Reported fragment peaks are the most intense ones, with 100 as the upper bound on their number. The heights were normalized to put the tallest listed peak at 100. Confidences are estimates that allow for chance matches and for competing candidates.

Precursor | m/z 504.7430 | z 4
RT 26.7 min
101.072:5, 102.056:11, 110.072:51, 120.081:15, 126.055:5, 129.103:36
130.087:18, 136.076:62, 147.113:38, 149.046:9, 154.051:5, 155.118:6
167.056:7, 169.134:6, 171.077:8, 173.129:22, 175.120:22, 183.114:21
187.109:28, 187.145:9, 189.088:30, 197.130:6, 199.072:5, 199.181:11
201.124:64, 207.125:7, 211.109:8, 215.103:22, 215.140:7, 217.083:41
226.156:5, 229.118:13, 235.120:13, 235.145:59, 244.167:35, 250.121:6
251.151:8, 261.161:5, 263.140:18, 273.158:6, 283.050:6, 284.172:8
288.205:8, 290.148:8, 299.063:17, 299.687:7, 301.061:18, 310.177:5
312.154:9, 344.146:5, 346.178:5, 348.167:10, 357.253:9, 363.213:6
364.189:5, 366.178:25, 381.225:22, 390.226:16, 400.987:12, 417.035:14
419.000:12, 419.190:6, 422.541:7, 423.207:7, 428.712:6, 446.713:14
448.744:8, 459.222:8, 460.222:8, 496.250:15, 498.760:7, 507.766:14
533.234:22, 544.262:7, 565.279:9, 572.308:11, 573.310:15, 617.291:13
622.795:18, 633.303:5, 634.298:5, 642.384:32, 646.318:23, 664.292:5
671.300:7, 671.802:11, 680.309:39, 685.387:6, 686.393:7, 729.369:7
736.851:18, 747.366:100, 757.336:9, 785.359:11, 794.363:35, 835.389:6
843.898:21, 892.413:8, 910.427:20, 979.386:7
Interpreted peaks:
102.06	E immonium
110.07	H immonium
129.10	y1-H2O+
130.09	y1-NH3+
147.11	y1+
173.13	a2+
183.11	b2-H2O+
201.12	b2+
284.17	y2+
312.15	b3-H2O+
344.15	EVD internal
363.21	y3-H2O+
381.23	y3+
498.76	y8-H2O++
507.77	y8++
544.26	b5+
565.28	y9++
622.80	y10++
671.30	y11-H2O++
680.31	y11++
736.85	y12++
785.36	y13-H2O++
794.36	y13++
835.39	y14-NH3++
843.90	y14++
Leading candidate: LSEVDIDDDERPHNPHK (confident, 99%)
Chemical formula: C84H130N26O32
Monoisotopic mass: 2014.9344 Da
Cleavages seen: 11 of 16
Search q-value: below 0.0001
Taxon: Homo sapiens
Precursor neutral mass: 2014.943 Da
Order not fixed by the main ion series: L1-S2, E10-N14

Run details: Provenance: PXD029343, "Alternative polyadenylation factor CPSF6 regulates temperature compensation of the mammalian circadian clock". Organism: Homo sapiens. Recorded for this sample: strain: U-2 OS; material: cells. The proteins underwent trypsin digestion. MS instrument: Q Exactive HF | fragmentation: HCD.